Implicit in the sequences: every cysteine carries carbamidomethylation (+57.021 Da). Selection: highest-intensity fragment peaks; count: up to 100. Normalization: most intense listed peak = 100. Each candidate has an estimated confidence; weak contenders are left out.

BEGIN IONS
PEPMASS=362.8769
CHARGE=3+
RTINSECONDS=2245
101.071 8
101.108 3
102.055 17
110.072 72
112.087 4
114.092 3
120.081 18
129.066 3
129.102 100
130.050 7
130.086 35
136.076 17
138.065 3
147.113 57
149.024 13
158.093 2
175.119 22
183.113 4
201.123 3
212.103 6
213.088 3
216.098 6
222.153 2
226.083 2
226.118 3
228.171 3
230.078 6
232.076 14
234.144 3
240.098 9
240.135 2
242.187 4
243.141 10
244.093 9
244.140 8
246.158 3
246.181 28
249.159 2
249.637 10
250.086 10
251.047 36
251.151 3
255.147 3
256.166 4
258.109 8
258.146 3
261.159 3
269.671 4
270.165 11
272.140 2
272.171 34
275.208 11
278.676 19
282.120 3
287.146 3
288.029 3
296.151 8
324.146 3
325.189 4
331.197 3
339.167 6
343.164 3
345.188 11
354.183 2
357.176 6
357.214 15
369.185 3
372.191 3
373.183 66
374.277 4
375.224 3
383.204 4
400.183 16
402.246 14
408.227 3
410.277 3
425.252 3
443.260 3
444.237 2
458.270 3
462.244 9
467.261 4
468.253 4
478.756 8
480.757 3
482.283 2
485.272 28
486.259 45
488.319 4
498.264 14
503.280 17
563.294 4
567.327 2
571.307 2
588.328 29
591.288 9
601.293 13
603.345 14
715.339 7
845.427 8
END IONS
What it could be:
1. IKNEVQEVK (confidence 0.99)
Molecular formula: C47H83N13O16
Mass error: +0.7 ppm
Matched intensity: 38%
Protein match: Dynein axonemal heavy chain 8 (DNAH8, Q96JB1)
Labelled peaks:
- 101.07: Imm-Q
- 101.11: Imm-K
- 102.06: Imm-E
- 129.10: y1-H2O
- 130.09: y1-NH3
- 147.11: y1
- 228.17: y2-H2O
- 242.19: b2
- 243.14: b4++
- 246.18: y2
- 339.17: EVQ-H2O internal
- 343.16: NEV internal
- 357.18: EVQ internal
- 357.21: y3-H2O
- 372.19: KNE internal
- 375.22: y3
- 462.24: b8-NH3++
- 467.26: b4-H2O
- 478.76: y8-NH3++
- 485.27: b4
- 486.26: y4-NH3
- 503.28: y4
- 845.43: y7

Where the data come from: Organism of origin: Homo sapiens. Sample conditions: material: ejaculated spermatozoa. enzyme=trypsin. Acquired with HCD fragmentation.